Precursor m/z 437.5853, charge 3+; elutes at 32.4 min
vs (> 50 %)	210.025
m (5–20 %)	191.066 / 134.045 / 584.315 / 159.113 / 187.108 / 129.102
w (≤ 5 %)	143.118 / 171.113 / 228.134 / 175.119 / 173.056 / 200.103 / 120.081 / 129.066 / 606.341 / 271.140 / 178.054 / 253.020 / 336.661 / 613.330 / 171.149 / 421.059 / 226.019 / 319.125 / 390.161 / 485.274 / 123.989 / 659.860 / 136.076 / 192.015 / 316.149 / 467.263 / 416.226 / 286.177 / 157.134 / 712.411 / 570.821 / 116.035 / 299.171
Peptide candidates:
1) VAVDTLKPAPGSR: highly likely, 90%
Modifications: none | Formula: C57H99N17O18 | Mass error: -1.0 ppm | Explained intensity: 14% | Cleavages seen: 6 of 12 | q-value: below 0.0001 | Taxon: Ectocarpus siliculosus | Order taken from the database: V3-L6, P8-A9, P10-S12
Assignments: y6 584.315 | a2 143.118 | b2 171.113 | y1 175.119 | y4-NH3++ 200.103 | y12++ 606.341 | y4 416.226 | y7 712.411 | y11++ 570.821

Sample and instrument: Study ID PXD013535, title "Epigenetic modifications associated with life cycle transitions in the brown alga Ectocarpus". Derived from Ectocarpus siliculosus. The sample: strain: Ec32; material: histones from isolated nuclei; extract: acid-extracted histones, SDS-PAGE gel band, protease digest. The enzyme used for digestion was trypsin. MS instrument: Q Exactive HF-X | fragmentation: HCD.